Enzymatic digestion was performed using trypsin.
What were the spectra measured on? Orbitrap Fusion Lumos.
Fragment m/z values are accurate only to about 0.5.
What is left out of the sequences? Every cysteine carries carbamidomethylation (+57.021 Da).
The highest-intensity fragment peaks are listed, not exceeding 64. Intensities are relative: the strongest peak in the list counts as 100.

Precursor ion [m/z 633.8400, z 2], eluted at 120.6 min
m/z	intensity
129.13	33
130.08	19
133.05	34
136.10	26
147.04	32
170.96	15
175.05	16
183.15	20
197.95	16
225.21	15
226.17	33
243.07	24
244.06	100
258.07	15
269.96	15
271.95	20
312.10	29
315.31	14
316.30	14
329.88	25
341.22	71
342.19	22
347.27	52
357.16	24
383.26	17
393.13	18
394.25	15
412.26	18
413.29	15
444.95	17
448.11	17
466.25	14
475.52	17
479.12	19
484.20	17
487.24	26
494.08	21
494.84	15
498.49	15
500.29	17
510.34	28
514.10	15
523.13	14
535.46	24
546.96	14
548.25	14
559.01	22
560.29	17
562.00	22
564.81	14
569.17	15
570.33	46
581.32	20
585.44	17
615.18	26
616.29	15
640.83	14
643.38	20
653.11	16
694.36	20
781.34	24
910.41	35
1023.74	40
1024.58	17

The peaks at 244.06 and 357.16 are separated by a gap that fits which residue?
The gap is 113.10, which matches leucine or isoleucine (L/I), residue mass 113.08.

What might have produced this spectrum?
KDLESLSM[+15.9949]ISK
How sure: 99%

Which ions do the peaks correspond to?
129.13  y1-H2O
147.04  y1
226.17  b2-H2O
244.06  b2
347.27  y3
357.16  b3
494.08  y4
581.32  y5
694.36  y6
781.34  y7
910.41  y8

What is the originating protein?
Exoribonuclease II, mitochondrial (DSS1, P39112), residues 683 to 693.